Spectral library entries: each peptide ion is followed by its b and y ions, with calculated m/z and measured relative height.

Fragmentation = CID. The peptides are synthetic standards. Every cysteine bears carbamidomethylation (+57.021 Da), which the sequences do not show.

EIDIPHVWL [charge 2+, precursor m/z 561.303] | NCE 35
243.134 2 b2
318.181 2 y2
358.161 2 b3
417.250 2 y3
440.240 3 y7^2
471.245 4 b4
495.756 10 b8^2
496.782 1 y8^2
651.361 100 y5
764.445 3 y6
804.425 1 b7
879.472 9 y7
990.504 2 b8

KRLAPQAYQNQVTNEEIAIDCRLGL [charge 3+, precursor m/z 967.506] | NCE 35
398.287 1 b3
458.309 3 y4
459.247 1 y8^2
464.772 1 b8^2
469.325 9 b4
528.801 3 b9^2
566.377 2 b5
580.311 1 y10^2
585.823 3 b10^2
618.339 81 y5
649.852 10 b11^2
694.436 8 b6
699.386 28 b12^2
701.853 1 y12^2
733.366 66 y6
749.910 9 b13^2
765.473 13 b7
801.911 2 y14^2
806.931 19 b14^2
846.450 48 y7
865.941 3 y15^2
871.453 19 b15^2
917.487 100 y8
922.962 5 y16^2
928.536 16 b8
935.974 57 b16^2
992.516 59 b17^2
1028.035 55 b18^2
1030.571 47 y9
1056.595 12 b9
1068.523 3 y18^2
1084.577 70 b19^2
1104.042 1 y19^2
1142.090 88 b20^2
1159.614 32 y10
1170.638 7 b10
1216.597 16 y21^2
1222.105 4 b21^2
1288.657 14 y11
1298.696 5 b11
1300.156 6 b22^2
1308.658 2 y23^2
1385.209 4 b24^2
1386.708 8 y24^2
1397.765 7 b12
1402.699 17 y12
1498.812 2 b13
1503.747 27 y13
1602.816 8 y14
1730.874 1 y15
1844.917 2 y16

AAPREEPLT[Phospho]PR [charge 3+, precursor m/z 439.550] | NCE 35
143.081 6 b2
175.119 3 y1
272.172 11 y2
327.664 5 b6^2
332.165 9 y5^2
376.190 2 b7^2
396.235 5 b4
432.732 2 b8^2
523.239 1 b9^2
539.258 3 y8^2
566.270 2 y4
587.784 100 y9^2
623.303 1 y10^2
654.321 4 b6
663.323 5 y5

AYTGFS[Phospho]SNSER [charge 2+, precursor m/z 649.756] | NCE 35
235.108 7 b2
304.162 4 y2
336.155 11 b3
391.194 10 y3
393.177 2 b4
453.671 2 y7^2
505.237 7 y4
532.706 95 y9^2
540.245 22 b5
592.269 100 y5
614.238 10 y10^2
759.267 27 y6
794.276 1 b7
906.335 12 y7
908.319 2 b8
963.357 33 y8
995.351 3 b9
1064.404 17 y9
1124.393 3 b10

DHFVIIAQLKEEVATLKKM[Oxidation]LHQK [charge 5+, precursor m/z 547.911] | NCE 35
253.093 12 b2
363.203 4 b6^2
381.562 4 y9^3
398.721 6 b7^2
400.162 13 b3
405.241 13 y10^3
412.230 2 y3
432.243 4 b11^3
438.264 6 y11^3
464.773 4 y7^2
475.258 4 b12^3
481.278 6 y12^3
499.230 31 b4
508.280 2 b13^3
519.293 6 b9^2
521.315 8 y8^2
525.314 23 y4
531.959 21 b14^3
566.991 15 y14^3
583.340 6 b10^2
607.358 29 y10^2
612.314 50 b5
647.861 46 b11^2
656.892 10 y11^2
688.733 4 b18^3
708.745 100 y18^3
712.383 46 b12^2
721.413 4 y12^2
725.398 21 b6
737.745 2 b19^3
746.440 38 y19^3
761.917 13 b13^2
779.463 4 y20^3
785.935 10 y13^2
796.435 6 b7
797.435 6 b14^2
800.445 4 y6
849.982 4 y14^2
906.524 4 y15^2
924.494 4 b8
1037.578 4 b9

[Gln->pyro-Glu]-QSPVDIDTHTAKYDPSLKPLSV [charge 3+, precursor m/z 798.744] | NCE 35
296.124 2 b3
395.193 4 b4
415.255 7 y4
420.763 7 y8^2
510.219 14 b5
543.350 3 y5
623.304 7 b6
638.812 1 b12^2
656.434 2 y6
659.374 3 y12^2
709.898 5 y13^2
720.344 7 b13^2
743.466 3 y7
778.428 100 y14^2
826.384 1 b15^2
828.951 5 y15^2
839.378 1 b8
840.519 63 y8
869.900 2 b16^2
886.465 27 y16^2
926.442 6 b17^2
943.007 13 y17^2
955.546 7 y9
976.437 3 b9
990.489 20 b18^2
1000.520 15 y18^2
1039.016 1 b19^2
1050.055 10 y19^2
1077.485 3 b10
1095.557 5 b20^2
1098.581 2 y20^2
1118.609 5 y10
1139.073 2 b21^2
1148.522 8 b11
1276.617 3 b12
1554.707 3 b14
1555.848 2 y14

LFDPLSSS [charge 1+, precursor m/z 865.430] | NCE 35
280.114 2 y3
376.187 2 b3
393.198 2 y4
473.239 5 b4
490.251 80 y5
586.324 35 b5
605.278 29 y6
673.356 54 b6
752.346 3 y7
760.388 100 b7

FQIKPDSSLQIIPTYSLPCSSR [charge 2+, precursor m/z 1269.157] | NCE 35
389.218 2 b3
606.266 11 y5
719.350 3 y6
729.393 5 b6
806.383 8 y7
816.425 1 b7
903.457 1 b8
969.446 3 y8
1011.004 1 y18^2
1016.541 3 b9
1070.494 2 y9
1075.052 12 y19^2
1131.594 6 y20^2
1144.600 4 b10
1167.546 100 y10
1257.684 6 b11
1280.630 20 y11
1370.768 37 b12
1393.714 8 y12
1521.773 7 y13
1568.868 1 b14
1634.857 3 y14
1721.889 2 y15
1731.932 2 b15
1808.921 11 y16
1818.964 1 b16
1932.048 5 b17

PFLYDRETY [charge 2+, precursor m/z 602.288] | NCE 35
182.081 10 y1
245.128 56 b2
283.129 9 y2
342.153 9 y5^2
358.213 36 b3
396.706 4 b6^2
412.171 2 y3
423.685 3 y6^2
461.227 11 b7^2
480.227 6 y7^2
511.751 87 b8^2
521.276 22 b4
553.761 7 y8^2
568.273 19 y4
636.303 12 b5
683.299 33 y5
792.404 4 b6
846.363 82 y6
921.446 12 b7
959.447 100 y7
1022.494 21 b8
1106.515 15 y8

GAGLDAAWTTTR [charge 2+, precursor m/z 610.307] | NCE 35
299.171 18 b4
368.193 11 y6^2
377.214 18 y3
414.198 21 b5
461.225 4 y8^2
478.262 61 y4
485.235 29 b6
517.767 11 y9^2
546.278 18 y10^2
556.273 61 b7
581.796 14 y11^2
664.341 89 y5
735.378 61 y6
742.352 46 b8
806.416 61 y7
843.400 43 b9
921.442 100 y8
1091.548 4 y10

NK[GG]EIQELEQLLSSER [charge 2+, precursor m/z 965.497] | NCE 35
304.162 4 y2
357.188 19 b2
391.194 24 y3
478.226 100 y4
485.254 6 b7^2
486.231 22 b3
537.793 1 y9^2
591.310 70 y5
599.315 25 b4
613.804 3 b9^2
704.394 53 y6
727.373 17 b5
832.452 63 y7
856.416 21 b6
908.476 17 y14^2
969.500 7 b7
1074.579 55 y9
1098.543 26 b8
1203.622 52 y10
1226.601 19 b9
1331.680 62 y11
1339.685 32 b10
1444.764 41 y12
1452.769 53 b11
1539.801 12 b12
1573.807 41 y13
1626.833 3 b13
1755.876 5 b14

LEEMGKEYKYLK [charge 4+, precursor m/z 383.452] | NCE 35
147.113 6 y1
212.134 3 y3^2
243.134 14 b2
357.713 69 y5^2
372.177 9 b3
409.192 11 b7^2
423.260 11 y3
424.537 100 b10^3
430.225 20 y10^3
462.232 57 b11^3
473.239 51 y11^3
514.792 14 y8^2
580.313 14 y9^2
636.302 6 b10^2

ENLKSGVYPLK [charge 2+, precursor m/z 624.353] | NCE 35
244.093 12 b2
338.705 12 y6^2
357.177 69 b3
446.269 6 y8^2
485.272 6 b4
502.811 19 y9^2
520.313 25 y4
559.832 25 y10^2
676.403 31 y6
728.394 6 b7
763.435 100 y7
891.530 62 y8
1004.614 12 y9
1101.594 19 b10